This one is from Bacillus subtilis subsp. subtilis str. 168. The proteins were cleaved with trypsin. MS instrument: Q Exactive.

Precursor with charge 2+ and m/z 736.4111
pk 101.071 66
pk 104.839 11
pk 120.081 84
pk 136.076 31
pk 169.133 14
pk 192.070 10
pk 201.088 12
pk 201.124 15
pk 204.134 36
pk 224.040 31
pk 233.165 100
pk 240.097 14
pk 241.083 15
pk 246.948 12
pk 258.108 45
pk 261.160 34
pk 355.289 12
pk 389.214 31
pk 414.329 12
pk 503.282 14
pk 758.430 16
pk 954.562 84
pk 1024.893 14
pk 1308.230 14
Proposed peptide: FLQEPVAALLGEGK
Estimated confidence: good, 90%
Modifications: none | Chemical formula: C68H110N16O20 | Mass error: -0.4 ppm | From protein: Probable glucarate dehydratase (gudD, P42238) | Residues the ladder does not order: F1-L2, P5-V6, A7-L9, L10-E12, G13-K14
Annotated peaks:
- Imm-Q, 101.071
- Imm-F, 120.081
- y2, 204.134
- a2, 233.165
- QE-H2O internal, 240.097
- QE internal, 258.108
- b2, 261.160
- b3, 389.214
- y5, 503.282
- y8, 758.430
- y10, 954.562